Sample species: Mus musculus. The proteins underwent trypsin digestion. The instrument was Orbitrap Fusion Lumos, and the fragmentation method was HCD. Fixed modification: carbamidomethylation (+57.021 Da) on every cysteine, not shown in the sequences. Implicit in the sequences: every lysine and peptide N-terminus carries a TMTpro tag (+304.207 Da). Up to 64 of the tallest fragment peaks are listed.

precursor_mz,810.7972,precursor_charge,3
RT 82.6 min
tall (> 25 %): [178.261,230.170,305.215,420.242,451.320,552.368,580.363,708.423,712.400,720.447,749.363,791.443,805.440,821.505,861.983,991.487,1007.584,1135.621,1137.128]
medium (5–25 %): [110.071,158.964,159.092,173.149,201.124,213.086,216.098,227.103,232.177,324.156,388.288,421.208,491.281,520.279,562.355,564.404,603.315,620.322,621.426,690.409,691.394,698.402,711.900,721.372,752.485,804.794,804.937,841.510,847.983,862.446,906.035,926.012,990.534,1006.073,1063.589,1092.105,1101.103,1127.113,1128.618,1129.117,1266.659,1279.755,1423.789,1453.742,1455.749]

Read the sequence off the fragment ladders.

The precursor is at m/z 810.7972, its charge is 3+, and its neutral mass is 2429.370 Da.

Reading from the C-terminal end, the y series starts at water plus a proton (19.018):
y1 451.320: +432.302 = K(+304.21)
y2 580.363: +129.043 = E
y3 708.423: +128.060 = Q
y4 821.505: +113.082 = L/I
y5 1007.584: +186.079 = W
Intact peptide (MH+) less the final y ion: 1422.79 = a gap of unknown composition

b ladder from the N-terminus, baseline proton = 1.007:
b1 420.242: +419.235 = D with the terminal +304.21
b2 491.281: +71.039 = A
b3 620.322: +129.041 = E
b4 749.363: +129.041 = E
b5 862.446: +113.083 = L/I
b6 991.487: +129.041 = E
b7 1423.789: +432.302 = K(+304.21)

It matches DAEELEKWIQEK, which is 2429.362 Da by calculation. Note that the steps do not separate L from I.

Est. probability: 0.99
Fragment matches: W immonium (159.092), cleaved tag (305.215), b1+ (420.242), y1+ (451.320), b2+ (491.281), y2-H2O+ (562.355), y2+ (580.363), b3+ (620.322), y3-H2O+ (690.409), y3-NH3+ (691.394), y3+ (708.423), b7++ (712.400), y6++ (720.447), a4+ (721.372), b4+ (749.363), prec-H2O+++ (804.794), b8++ (805.440), y4+ (821.505), y8++ (841.510), b9++ (861.983), b5+ (862.446), y9++ (906.035), b10++ (926.012), b11++ (990.534), b6+ (991.487), y11++ (1006.073), y5+ (1007.584), b7+ (1423.789)